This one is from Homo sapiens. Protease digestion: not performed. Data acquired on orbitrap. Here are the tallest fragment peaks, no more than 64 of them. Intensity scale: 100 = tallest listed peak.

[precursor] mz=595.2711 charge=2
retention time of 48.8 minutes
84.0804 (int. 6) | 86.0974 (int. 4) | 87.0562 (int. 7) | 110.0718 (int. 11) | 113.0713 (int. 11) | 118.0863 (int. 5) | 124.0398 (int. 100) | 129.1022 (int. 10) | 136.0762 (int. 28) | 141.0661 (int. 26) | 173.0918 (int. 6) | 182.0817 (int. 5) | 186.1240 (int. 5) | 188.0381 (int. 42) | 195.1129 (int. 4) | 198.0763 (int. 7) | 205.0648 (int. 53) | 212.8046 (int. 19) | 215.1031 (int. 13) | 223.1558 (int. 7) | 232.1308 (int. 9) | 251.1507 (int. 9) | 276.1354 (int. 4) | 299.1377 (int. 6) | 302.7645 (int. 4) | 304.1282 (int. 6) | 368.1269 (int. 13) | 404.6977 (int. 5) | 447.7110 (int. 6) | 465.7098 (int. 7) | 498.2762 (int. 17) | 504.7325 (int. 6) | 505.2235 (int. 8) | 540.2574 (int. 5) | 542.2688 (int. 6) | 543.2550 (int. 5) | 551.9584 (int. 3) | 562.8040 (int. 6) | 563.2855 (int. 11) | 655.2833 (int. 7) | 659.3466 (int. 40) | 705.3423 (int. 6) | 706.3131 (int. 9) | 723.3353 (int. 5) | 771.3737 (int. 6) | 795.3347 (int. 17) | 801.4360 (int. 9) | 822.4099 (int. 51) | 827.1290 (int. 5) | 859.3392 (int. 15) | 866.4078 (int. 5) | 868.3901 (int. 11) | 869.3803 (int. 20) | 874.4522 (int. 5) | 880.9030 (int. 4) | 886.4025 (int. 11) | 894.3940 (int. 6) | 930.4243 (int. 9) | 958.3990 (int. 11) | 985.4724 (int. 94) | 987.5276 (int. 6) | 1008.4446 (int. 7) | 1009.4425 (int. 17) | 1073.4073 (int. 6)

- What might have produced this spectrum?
  GM(ox)YYGRDVNV
How sure: high

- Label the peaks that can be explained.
  y8 = 985.47 | b2 = 205.06 | y7 = 822.41 | y6 = 659.35 | Y immonium = 136.08 | b2-64 = 141.07 | b7 = 859.34 | y2-17 = 215.10 | b3 = 368.13 | b8 = 958.40 | y2 = 232.13 | N immonium = 87.06 | b3-64 = 304.13 | y1 = 118.09 | YYGR internal = 540.26

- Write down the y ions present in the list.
  y1, y2, y6, y7 and y8.

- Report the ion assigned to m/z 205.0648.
  Peak m/z 205.0648 -> b2: the first 2 residues (GM), charge 1+.

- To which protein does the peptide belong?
  Ribosomal oxygenase 2 (RIOX2, Q8IUF8), residues 93 to 102.